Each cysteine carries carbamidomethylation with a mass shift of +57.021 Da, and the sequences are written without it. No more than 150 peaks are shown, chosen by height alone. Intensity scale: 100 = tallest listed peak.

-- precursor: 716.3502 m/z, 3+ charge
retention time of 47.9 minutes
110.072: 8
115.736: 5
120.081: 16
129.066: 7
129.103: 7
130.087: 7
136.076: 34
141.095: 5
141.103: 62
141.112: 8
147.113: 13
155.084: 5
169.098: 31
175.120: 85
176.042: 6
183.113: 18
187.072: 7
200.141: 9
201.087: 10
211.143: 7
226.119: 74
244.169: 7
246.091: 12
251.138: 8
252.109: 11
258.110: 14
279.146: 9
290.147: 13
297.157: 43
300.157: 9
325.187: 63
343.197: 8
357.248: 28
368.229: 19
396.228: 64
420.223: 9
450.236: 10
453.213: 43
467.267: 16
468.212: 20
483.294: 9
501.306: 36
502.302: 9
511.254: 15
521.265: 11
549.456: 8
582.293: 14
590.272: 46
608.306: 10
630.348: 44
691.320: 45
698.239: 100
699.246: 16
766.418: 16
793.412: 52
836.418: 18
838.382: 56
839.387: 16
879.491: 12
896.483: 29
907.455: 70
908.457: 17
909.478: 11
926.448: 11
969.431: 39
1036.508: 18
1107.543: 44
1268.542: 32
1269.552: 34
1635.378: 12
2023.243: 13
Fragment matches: 175.120: y_1; 226.119: int. PQ; 396.228: b_4; 325.187: int. PQV; 141.103: a_2; 838.382: y_6; 590.272: y_4; 691.320: y_5; 297.157: b_3; 453.213: y_3; 969.431: y_7; 136.076: imm(Y); 1269.552: y_10 M+1; 1268.542: y_10; 169.098: b_2; 368.229: a_4; 467.267: b_5; 839.387: y_6 M+1; 766.418: b_8; 120.081: imm(F); 511.254: int. PQVAD; 258.110: int. ADA; 582.293: b_6; 290.147: y_2; 879.491: b_9; 450.236: b_5-NH3; 300.157: int. DAI; 279.146: b_3-H2O; 110.072: imm(H); 187.072: int. AD
Putative peptide: APQVADAILGNQMFTHYDR (prob. 99%)
Elemental formula: C94H143N27O29S; Calculated monoisotopic mass: 2146.0266 Da; Precursor mass error: +1.0 ppm; Backbone bonds with an ion: 14 of 18; Organism: Homo sapiens

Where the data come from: Species of origin: Homo sapiens. Ions fragmented via HCD.